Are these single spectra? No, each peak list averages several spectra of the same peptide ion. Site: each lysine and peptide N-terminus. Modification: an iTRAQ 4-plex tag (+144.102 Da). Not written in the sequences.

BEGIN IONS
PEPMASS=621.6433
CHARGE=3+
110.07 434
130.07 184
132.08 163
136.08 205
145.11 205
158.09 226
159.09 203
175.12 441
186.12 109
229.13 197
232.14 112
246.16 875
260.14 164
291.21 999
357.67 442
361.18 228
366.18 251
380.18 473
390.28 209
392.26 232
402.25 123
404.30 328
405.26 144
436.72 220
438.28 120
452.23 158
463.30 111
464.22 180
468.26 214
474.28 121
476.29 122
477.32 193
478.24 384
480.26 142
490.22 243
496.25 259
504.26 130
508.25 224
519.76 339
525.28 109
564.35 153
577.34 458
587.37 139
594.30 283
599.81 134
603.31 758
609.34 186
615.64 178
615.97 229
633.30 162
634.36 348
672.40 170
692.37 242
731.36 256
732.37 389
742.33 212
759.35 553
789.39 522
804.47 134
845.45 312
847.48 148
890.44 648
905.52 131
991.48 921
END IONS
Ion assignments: [(110.07, "imm. H"), (145.11, "cleaved tag"), (158.09, "y1-NH3+"), (159.09, "imm. W"), (175.12, "y1+"), (229.13, "y2-NH3+"), (232.14, "a1+"), (246.16, "y2+"), (260.14, "b1+"), (361.18, "b2+"), (380.18, "b5++"), (436.72, "b6++"), (478.24, "b7-H2O++"), (480.26, "a3+"), (490.22, "y4+"), (508.25, "b3+"), (603.31, "y5+"), (615.64, "p-H2O+++"), (615.97, "p-NH3+++"), (731.36, "a5+"), (742.33, "b5-NH3+"), (759.35, "b5+"), (789.39, "y6+"), (890.44, "y7+"), (991.48, "y8+")]
Peptide candidates: {"DTFNHLTTWLEDAR": "99%"}
PTMs: only the fixed ones | Formula: C80[13C]3H123N22[15N]O26 | Explained intensity: 51% | Cleavages seen: 11 of 13 | Order not shown by the fragments: N4-H5, E11-D12

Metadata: The sample derives from Plasmodium falciparum. Tandem mass spectra were obtained by HCD.